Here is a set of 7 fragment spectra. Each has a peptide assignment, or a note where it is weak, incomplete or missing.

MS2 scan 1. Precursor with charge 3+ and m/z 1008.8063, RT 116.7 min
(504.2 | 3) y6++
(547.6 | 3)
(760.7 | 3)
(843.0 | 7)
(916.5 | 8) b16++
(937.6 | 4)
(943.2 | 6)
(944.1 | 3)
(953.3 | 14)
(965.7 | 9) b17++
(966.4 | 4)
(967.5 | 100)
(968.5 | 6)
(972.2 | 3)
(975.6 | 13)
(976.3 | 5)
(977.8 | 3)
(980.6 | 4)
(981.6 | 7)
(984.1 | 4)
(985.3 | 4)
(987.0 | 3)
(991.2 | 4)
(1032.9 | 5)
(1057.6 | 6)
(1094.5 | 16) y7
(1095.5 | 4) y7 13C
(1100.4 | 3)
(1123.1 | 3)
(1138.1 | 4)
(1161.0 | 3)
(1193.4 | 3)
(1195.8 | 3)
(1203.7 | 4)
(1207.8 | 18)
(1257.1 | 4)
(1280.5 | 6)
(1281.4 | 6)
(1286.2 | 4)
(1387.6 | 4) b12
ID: TQPVTFDEIQEVEEEGVSPM(ox)EEEK(tmt), probability 60%

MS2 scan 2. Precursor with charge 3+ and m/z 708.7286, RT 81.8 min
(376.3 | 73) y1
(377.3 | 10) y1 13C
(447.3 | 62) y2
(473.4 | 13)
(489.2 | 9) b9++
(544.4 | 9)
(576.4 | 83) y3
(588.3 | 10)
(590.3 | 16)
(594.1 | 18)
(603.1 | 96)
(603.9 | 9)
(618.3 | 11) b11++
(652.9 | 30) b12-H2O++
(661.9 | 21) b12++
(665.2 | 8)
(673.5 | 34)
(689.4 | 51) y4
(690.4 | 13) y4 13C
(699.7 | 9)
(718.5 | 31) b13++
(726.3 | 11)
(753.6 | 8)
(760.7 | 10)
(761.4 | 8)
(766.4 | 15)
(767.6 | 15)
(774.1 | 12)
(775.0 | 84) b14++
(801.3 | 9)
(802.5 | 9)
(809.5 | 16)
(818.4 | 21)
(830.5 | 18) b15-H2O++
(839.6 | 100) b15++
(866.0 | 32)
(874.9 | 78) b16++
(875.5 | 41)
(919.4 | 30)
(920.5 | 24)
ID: ILEAHQNVAQMSLIEAK(tmt), probability 90%
Elemental formula: C90[13C]4H159N24[15N]O28S

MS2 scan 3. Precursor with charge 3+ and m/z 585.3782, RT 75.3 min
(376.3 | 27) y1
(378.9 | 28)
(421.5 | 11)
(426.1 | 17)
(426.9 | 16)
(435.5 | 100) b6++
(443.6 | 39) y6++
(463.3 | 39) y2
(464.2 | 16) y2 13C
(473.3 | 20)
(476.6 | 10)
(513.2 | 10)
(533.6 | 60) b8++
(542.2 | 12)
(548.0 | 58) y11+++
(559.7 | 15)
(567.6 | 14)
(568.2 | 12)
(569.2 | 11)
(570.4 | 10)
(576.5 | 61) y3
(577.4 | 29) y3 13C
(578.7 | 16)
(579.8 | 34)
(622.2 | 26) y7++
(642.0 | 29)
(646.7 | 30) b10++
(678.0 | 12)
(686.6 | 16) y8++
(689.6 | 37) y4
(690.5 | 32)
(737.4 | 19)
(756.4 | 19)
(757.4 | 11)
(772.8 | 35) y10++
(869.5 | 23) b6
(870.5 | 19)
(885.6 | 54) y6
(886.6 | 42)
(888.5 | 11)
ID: LPATEK(tmt)PVLLSK(tmt), probability 99%
Elemental formula: C76[13C]8H146N16[15N]2O21

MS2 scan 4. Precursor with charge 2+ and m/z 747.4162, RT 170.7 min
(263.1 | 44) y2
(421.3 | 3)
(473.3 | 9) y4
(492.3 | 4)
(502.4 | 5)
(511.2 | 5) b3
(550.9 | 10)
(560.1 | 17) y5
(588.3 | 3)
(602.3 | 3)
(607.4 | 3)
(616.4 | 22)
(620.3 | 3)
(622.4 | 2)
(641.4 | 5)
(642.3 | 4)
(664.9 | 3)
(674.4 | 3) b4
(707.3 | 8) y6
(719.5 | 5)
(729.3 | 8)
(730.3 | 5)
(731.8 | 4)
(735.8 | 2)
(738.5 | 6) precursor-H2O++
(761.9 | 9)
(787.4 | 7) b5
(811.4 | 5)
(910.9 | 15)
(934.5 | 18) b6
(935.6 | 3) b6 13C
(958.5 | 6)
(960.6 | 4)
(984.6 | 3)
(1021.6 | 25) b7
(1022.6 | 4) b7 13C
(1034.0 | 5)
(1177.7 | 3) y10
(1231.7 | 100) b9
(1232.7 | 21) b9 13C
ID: (tmt)-SPPYIFSPIPF, probability 99%
Elemental formula: C73[13C]4H109N12[15N]O17

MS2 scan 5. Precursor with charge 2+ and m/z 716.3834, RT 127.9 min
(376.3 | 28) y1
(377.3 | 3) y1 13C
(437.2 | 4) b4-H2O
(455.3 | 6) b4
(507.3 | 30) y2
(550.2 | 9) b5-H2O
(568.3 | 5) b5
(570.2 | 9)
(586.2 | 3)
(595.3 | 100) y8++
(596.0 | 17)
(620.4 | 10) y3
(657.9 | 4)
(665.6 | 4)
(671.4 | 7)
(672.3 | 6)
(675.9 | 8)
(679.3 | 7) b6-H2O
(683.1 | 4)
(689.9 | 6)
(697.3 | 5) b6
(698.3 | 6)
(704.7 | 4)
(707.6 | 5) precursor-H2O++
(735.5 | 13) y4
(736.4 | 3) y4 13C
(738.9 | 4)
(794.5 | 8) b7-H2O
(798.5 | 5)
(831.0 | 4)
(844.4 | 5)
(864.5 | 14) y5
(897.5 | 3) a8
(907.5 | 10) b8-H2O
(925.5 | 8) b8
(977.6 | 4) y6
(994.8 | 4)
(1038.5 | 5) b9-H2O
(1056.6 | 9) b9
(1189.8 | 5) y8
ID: ELPDLEDLMK(tmt), probability 99%
Elemental formula: C60[13C]4H107N12[15N]O21S

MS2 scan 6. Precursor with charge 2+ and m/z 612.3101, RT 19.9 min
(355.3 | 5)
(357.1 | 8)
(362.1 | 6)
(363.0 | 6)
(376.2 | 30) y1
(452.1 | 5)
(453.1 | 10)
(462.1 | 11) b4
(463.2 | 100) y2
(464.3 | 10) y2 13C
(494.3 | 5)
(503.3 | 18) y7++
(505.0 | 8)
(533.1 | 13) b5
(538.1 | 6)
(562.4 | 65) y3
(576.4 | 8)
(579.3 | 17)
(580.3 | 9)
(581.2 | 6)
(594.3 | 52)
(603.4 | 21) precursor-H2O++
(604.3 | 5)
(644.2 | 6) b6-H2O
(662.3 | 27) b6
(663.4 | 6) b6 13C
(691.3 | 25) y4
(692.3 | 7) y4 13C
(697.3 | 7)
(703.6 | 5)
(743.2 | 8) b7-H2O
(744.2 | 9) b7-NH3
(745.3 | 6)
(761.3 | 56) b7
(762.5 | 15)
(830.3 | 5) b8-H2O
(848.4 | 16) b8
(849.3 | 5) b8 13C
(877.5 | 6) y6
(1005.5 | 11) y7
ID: AM(ox)QDAEVSK(tmt), probability 99%
Elemental formula: C47[13C]4H87N12[15N]O19S

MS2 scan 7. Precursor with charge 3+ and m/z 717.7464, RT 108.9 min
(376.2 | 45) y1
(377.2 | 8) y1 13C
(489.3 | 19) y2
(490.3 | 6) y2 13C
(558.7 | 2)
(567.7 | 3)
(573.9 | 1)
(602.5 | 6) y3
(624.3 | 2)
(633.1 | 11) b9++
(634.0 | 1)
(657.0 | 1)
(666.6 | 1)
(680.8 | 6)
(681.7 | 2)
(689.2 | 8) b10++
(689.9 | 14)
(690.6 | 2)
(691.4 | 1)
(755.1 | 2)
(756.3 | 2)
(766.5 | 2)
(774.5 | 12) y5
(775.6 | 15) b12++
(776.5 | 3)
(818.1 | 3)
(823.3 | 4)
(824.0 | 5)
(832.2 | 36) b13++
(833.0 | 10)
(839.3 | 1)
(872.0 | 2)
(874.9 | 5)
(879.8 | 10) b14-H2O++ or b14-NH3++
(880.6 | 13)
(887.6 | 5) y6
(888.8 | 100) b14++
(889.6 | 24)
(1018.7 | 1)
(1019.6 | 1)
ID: K(tmt)AYVEANQMLGDLIK(tmt), probability 65%; or (tmt)-KAYVEANQMLGDLIK(tmt), probability 30%
These differ only in where the modification sits.

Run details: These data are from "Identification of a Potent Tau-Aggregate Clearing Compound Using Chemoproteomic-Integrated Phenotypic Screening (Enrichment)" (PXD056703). This sample is of Homo sapiens origin. Sample conditions: strain: SH-SY5Y; material: cell lysate; extract: streptavidin enrichment of probe-labelled proteins. The protease here was trypsin. MS/MS on Orbitrap Fusion Lumos, fragmentation by CID. MS2 resolution: low (0.5 m/z tolerance).